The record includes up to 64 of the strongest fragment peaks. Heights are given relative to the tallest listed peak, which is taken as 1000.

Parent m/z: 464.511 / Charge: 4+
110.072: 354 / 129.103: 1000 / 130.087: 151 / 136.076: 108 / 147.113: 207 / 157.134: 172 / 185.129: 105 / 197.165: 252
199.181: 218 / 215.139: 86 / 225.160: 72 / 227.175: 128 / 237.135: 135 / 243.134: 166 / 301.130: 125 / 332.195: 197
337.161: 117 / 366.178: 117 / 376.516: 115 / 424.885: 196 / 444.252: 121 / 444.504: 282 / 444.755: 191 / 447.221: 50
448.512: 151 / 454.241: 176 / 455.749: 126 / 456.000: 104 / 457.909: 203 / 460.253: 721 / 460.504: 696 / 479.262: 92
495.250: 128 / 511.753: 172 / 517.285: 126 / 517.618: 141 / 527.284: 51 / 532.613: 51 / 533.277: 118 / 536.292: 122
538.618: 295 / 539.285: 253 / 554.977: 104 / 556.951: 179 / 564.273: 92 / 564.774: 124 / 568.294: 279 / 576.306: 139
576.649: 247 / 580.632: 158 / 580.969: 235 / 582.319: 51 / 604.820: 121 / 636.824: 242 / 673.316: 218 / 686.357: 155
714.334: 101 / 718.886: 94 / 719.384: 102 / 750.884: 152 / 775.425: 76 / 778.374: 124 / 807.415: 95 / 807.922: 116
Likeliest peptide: KILEVHIDKGM(ox)KDGQK [0.99]
Calculated monoisotopic mass: 1854.0033 Da
Intensity explained: 54%
Backbone bonds with an ion: 11 of 15
Protein: DnaJ homolog subfamily A member 1 (DNAJA1, P31689)
Location: 206-221
Taxon: Homo sapiens
Order taken from the database: K9-K12, G14-Q15
Matched peaks: 147.11 [y_1] | 332.20 [y_3] | 447.22 [y_4] | 454.24 [y_8^2+] | 511.75 [y_9^2+] | 568.29 [y_10^2+] | 636.82 [y_11^2+] | 424.89 [y_11^3+] | 686.36 [y_12^2+] | 457.91 [y_12^3+] | 750.88 [y_13^2+] | 807.42 [y_14^2+] | 538.62 [y_14^3+] | 576.31 [y_15^3+] | 129.10 [y_1-H2O] | 130.09 [y_1-NH3] | 536.29 [y_10-CH4SO^2+] | 775.43 [y_14-CH4SO^2+] | 225.16 [b_2-NH3] | 448.51 [precursor-CH4SO^4+] | 460.25 [precursor-NH3^4+] | 366.18 [internal EVH] | 479.26 [internal LEVH] | 110.07 [H immonium] | 460.50 [precursor-NH3^4+ isotope] | 807.92 [y_14^2+ isotope]

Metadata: Biological source: Homo sapiens. Proteins were cut into peptides with trypsin. Fragmentation used: HCD.